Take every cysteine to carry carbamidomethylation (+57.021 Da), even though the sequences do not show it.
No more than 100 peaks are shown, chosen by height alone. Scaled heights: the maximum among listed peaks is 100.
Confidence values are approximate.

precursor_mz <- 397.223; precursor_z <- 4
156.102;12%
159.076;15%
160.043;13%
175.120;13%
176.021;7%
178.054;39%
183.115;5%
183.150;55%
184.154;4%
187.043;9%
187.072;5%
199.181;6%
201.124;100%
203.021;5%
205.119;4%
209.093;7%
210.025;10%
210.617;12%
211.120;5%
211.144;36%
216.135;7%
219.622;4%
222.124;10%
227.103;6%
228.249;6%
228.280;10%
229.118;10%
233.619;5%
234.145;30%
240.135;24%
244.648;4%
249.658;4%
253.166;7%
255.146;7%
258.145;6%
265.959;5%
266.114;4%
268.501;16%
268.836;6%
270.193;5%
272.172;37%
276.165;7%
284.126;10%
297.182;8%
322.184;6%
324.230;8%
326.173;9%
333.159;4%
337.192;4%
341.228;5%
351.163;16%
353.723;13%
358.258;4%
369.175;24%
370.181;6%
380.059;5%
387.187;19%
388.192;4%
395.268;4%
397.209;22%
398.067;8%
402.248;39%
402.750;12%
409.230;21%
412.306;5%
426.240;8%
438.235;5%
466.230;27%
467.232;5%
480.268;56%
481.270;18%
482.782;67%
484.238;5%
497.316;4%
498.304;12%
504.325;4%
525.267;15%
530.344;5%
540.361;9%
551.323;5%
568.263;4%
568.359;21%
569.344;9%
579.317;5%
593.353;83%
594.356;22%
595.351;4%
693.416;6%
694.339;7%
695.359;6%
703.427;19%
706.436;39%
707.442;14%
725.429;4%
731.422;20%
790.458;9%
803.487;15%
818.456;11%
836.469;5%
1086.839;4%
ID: KEEPLDAPLLAHPR (highly likely, 95%)
Modified residues: none
Formula: C71H116N20O21
Monoisotopic mass: 1584.8624 Da
Share of listed intensity explained: 44%
Bonds covered: 10 of 13
Neutral mass: 1584.863 Da
Labelled peaks: 175.120 (y1), 205.119 (y3^2), 233.619 (b4-H2O^2), 240.135 (b2-H2O), 255.146 (y2-NH3), 258.145 (b2), 268.501 (y7^3), 268.836 (y7^3 13C), 272.172 (y2), 284.126 (internal DAP), 297.182 (y5^2), 324.230 (internal PLL), 326.173 (internal PLD), 353.723 (y6^2), 369.175 (b3-H2O), 370.181 (b3-H2O 13C), 387.187 (b3), 388.192 (b3 13C), 395.268 (internal APLL), 397.209 (internal PLDA), 402.248 (y7^2), 402.750 (y7^2 13C), 409.230 (y3), 466.230 (b4-H2O), 467.232 (b4-H2O 13C), 480.268 (y4), 481.270 (y4 13C), 484.238 (b4), 579.317 (b5-H2O), 593.353 (y5), 594.356 (y5 13C), 694.339 (b6-H2O), 706.436 (y6), 707.442 (y6 13C), 803.487 (y7)

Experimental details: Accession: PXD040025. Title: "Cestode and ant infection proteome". The sample was taken from Temnothorax nylanderi. The enzyme used for digestion was trypsin. Run on Q Exactive HF, fragmented with HCD.